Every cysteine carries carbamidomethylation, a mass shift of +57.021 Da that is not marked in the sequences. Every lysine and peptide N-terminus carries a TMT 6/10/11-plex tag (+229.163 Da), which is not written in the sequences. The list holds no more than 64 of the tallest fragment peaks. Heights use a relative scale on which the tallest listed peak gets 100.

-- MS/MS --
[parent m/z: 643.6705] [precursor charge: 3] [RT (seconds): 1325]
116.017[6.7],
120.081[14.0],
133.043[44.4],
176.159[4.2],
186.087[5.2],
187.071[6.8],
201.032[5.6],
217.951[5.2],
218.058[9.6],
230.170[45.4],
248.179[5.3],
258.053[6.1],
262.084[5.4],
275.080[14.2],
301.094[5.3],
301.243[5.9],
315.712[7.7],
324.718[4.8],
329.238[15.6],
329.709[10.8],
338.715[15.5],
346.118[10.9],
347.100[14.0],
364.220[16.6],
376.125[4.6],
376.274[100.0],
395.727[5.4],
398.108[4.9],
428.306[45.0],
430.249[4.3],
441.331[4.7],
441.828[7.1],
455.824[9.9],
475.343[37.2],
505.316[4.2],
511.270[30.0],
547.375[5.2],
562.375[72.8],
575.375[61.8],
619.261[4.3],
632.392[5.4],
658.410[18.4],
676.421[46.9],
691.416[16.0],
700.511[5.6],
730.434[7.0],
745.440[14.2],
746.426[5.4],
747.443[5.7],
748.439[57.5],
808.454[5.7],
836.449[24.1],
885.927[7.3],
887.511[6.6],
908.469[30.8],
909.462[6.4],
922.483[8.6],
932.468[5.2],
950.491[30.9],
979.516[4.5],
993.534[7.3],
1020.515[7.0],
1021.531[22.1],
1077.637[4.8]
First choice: VVFTCNACGESVK
P(correct): 99%
Alternatives: none
Formula: C77[13C]8H139N19[15N]2O25S2
Theoretical neutral mass: 1927.9901 Da
Intensity explained: 75%
Cleavages seen: 12 of 12
Protein: Cell growth-regulating nucleolar protein (LYAR, A0A8V0Y4W0)
Species: Gallus gallus
Marked peaks:
m/z 120.081: imm F
m/z 133.043: imm C(cam)
m/z 186.087: int NA
m/z 187.071: int GE
m/z 218.058: int CG
m/z 230.170: intact tag
m/z 262.084: int TC
m/z 275.080: int CN
m/z 301.243: a1
m/z 329.238: b1
m/z 346.118: int CNA
m/z 347.100: int CGE
m/z 376.125: int TCN
m/z 376.274: y1
m/z 428.306: b2
m/z 475.343: y2
m/z 547.375: a3
m/z 562.375: y3
m/z 575.375: b3
m/z 658.410: b4-H2O
m/z 676.421: b4
m/z 691.416: y4
m/z 730.434: y5-H2O
m/z 748.439: y5
m/z 808.454: a5
m/z 836.449: b5
m/z 908.469: y6
m/z 950.491: b6
m/z 993.534: a7
m/z 1021.531: b7

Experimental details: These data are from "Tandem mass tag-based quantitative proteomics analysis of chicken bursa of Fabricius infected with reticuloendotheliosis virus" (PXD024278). Source organism: Gallus gallus. The sample: strain: specific-pathogen-free chicken; material: bursa of Fabricius; fraction: 5. Digestion protease: trypsin. Spectra were recorded on Q Exactive Plus using HCD fragmentation.